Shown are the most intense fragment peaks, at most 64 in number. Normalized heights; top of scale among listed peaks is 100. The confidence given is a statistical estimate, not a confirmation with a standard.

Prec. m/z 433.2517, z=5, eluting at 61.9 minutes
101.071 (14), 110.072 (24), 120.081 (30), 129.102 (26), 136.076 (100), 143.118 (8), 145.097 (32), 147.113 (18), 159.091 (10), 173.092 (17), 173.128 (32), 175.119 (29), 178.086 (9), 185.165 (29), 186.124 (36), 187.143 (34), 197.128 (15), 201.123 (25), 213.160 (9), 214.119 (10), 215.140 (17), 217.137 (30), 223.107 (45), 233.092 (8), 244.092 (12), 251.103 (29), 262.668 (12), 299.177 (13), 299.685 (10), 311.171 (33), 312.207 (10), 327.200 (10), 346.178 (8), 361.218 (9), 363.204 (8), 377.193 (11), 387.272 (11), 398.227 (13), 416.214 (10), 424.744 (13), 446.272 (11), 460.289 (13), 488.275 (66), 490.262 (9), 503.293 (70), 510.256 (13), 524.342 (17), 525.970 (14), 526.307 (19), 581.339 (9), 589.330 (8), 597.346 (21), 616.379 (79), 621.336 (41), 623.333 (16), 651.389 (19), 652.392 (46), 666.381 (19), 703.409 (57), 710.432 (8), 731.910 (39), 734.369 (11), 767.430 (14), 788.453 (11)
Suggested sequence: TATITVLPQRPHHLHVVSR
Conf.: 99%
Chemical formula: C96H160N32O25
Mass error: -0.5 ppm
Explained intensity: 23%
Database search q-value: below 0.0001
Neutral mass: 2161.222 Da
Order taken from the database: T1-A2, T3-T5, P8-H13, V17-S18
Fragment ions:
488.275: b5
731.910: y12^2
145.097: a2
175.119: y1
110.072: imm H
597.346: y5
526.307: y13^3 isotope
173.092: b2
525.970: y13^3
101.071: imm Q
299.177: y5^2
460.289: y4
788.453: y13^2
581.339: b11-NH3^2
361.218: y3
710.432: y6

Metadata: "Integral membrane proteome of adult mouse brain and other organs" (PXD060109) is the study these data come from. Sample organism: Mus musculus. Sample details: genotype: wild type; material: spleen; extract: integral membrane fraction (carbonate-extracted); time: adult. Digested with trypsin.